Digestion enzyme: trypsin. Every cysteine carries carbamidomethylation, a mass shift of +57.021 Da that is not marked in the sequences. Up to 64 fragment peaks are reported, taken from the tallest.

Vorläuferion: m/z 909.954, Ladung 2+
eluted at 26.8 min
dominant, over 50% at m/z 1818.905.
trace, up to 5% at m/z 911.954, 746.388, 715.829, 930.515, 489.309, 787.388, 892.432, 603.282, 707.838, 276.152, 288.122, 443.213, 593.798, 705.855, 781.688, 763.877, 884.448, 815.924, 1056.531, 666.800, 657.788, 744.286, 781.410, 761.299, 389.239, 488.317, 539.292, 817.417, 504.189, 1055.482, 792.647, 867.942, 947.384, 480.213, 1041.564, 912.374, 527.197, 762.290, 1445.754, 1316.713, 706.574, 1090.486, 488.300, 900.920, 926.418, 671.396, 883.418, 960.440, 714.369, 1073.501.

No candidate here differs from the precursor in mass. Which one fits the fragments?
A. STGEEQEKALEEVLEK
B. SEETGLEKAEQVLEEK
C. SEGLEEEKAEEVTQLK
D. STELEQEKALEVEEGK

A, namely STGEEQEKALEEVLEK. Count of matched b and y ions: 12 for A, 2 for B, 1 for C and 1 for D.

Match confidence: 0.99
Marked peaks: 276.152 y2+ | 389.239 y3+ | 488.300 y4+ | 504.189 b5+ | 657.788 b12-NH3++ | 714.369 y12-NH3++ | 715.829 b13++ | 746.388 y6+ | 761.299 b7+ | 763.877 b14-NH3++ | 787.388 y13++ | 815.924 y14++ | 930.515 y8+ | 960.440 b9+ | 1041.564 y9-NH3+ | 1055.482 b10-H2O+ | 1073.501 b10+